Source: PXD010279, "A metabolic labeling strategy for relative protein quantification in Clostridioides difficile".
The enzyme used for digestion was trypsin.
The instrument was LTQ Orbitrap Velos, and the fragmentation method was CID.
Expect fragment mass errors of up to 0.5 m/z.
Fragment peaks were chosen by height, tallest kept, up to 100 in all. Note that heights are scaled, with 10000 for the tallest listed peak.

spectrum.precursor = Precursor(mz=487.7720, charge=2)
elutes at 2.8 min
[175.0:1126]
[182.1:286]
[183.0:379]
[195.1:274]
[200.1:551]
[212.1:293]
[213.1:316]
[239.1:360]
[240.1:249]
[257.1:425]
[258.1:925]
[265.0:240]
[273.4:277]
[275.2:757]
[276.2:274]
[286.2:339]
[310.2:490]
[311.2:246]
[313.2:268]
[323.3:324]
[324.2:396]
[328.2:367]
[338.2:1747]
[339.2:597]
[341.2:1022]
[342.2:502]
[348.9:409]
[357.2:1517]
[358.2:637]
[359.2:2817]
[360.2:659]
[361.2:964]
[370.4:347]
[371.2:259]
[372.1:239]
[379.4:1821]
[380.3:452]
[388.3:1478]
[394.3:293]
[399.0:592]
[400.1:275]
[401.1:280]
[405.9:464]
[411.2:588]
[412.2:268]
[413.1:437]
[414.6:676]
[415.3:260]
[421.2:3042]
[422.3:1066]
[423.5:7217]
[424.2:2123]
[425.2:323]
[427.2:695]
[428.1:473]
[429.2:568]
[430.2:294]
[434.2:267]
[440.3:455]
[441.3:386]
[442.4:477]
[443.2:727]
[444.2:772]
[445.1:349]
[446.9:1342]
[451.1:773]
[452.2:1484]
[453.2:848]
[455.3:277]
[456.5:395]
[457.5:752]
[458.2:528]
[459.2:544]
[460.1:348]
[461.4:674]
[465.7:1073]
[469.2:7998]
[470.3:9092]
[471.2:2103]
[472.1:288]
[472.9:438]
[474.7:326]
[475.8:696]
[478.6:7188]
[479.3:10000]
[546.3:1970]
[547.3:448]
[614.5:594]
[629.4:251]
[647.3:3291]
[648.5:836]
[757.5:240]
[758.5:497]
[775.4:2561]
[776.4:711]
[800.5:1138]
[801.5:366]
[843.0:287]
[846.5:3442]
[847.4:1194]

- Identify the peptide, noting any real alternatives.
  KAQTGKGER (confidence 98%)

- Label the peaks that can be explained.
  175.0: y1
182.1: b2-H2O
183.0: b2-NH3
200.1: b2
286.2: y2-H2O
310.2: b3-H2O
328.2: b3
361.2: y3
379.4: y7-H2O^2
388.3: y7^2
424.2: y8^2
429.2: b4
478.6: prec-H2O^2
546.3: y5
547.3: y5 13C
614.5: b6
647.3: y6
648.5: y6 13C
775.4: y7
776.4: y7 13C
800.5: b8
801.5: b8 13C
846.5: y8
847.4: y8 13C

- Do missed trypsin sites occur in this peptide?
  The sequence shows 2: after K1 and K6.

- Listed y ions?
  y1, y3, y5, y6, y7 and y8.

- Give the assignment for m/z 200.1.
  Peak m/z 200.1 -> b2: the first 2 residues (KA), charge 1+.

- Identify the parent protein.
  (R)-2-hydroxy-4-methylpentanoate CoA-transferase (hadA, Q5U921), residues 189 to 197.